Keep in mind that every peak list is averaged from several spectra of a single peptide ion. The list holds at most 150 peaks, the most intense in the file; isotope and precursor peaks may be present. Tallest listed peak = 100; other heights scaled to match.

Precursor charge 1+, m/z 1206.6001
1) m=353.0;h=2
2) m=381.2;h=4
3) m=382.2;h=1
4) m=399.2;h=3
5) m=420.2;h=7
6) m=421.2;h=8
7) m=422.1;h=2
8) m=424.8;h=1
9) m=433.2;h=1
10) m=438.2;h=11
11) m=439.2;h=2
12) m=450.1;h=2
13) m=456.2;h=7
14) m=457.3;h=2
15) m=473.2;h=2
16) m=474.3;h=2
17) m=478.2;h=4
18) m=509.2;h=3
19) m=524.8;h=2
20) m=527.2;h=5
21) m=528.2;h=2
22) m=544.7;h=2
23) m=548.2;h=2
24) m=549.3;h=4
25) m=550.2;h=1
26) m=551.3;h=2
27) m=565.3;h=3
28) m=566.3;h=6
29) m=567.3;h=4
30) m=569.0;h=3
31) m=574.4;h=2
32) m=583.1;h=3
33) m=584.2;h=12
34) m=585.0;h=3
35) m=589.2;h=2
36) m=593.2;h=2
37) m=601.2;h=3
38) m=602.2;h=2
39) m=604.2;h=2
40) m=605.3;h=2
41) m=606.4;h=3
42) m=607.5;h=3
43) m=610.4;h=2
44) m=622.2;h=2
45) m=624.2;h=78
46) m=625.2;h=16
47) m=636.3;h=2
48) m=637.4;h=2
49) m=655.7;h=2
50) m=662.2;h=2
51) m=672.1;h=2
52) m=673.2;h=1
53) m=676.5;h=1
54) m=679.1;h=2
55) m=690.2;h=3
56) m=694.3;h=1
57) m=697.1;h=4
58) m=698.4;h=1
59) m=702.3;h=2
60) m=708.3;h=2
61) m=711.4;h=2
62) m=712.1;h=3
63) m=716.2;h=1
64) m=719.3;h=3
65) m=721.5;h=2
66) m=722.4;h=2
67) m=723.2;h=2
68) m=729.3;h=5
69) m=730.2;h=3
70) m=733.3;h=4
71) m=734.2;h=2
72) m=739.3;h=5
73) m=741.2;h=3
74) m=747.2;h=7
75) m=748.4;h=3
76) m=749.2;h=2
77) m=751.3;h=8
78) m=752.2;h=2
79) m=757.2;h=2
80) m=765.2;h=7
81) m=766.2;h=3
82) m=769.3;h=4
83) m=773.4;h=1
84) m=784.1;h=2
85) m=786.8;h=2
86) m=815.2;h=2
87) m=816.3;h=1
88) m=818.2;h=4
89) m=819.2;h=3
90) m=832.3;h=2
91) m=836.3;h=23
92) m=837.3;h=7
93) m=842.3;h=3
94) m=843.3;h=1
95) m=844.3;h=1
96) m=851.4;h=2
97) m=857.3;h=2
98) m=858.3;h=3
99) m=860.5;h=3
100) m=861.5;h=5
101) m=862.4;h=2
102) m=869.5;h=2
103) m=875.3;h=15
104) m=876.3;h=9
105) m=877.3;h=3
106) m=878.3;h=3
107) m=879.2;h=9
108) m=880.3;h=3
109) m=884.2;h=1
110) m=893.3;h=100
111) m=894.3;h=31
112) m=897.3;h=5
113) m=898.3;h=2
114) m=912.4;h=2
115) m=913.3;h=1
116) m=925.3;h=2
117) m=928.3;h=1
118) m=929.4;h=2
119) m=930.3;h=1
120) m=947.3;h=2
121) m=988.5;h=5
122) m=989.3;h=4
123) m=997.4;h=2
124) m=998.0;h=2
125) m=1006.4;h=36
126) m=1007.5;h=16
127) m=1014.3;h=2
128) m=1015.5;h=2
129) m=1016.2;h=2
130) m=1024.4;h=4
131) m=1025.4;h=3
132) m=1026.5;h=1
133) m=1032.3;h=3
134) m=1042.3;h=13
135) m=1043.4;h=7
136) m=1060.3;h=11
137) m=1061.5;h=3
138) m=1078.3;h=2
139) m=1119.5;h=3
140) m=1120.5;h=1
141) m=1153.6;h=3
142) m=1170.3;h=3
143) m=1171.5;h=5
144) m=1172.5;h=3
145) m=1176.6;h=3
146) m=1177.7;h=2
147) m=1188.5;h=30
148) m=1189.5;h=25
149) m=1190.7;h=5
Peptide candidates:
  SLIGPDGEQYK, very high
Formula: C53H83N13O19; Theoretical neutral mass: 1205.5928 Da; Bond coverage: 6 of 10; Protein match: Aerobic respiration control protein ArcA (arcA, P0A9Q1); Species: Escherichia coli; Stretches of unproven order: S1-L2, P5-D6, G7-E8, Q9-Y10
Interpreted peaks: 421.2 y3-17, 422.1 y3-17 iso1, 438.2 y3, 439.2 y3 iso1, 624.2 y5, 625.2 y5 iso1, 836.3 y7, 837.3 y7 iso1, 875.3 y8-18, 876.3 y8-18 iso1, 879.2 b9-18, 880.3 b9-18 iso1, 893.3 y8, 894.3 y8 iso1, 1006.4 y9, 1007.5 y9 iso1, 1042.3 b10-18, 1043.4 b10-18 iso1, 1060.3 b10, 1061.5 b10 iso1, 1188.5 precursor-18

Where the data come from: Origin (species): Escherichia coli. These are CID spectra. Low-resolution MS/MS; allow 0.5 m/z on fragment masses.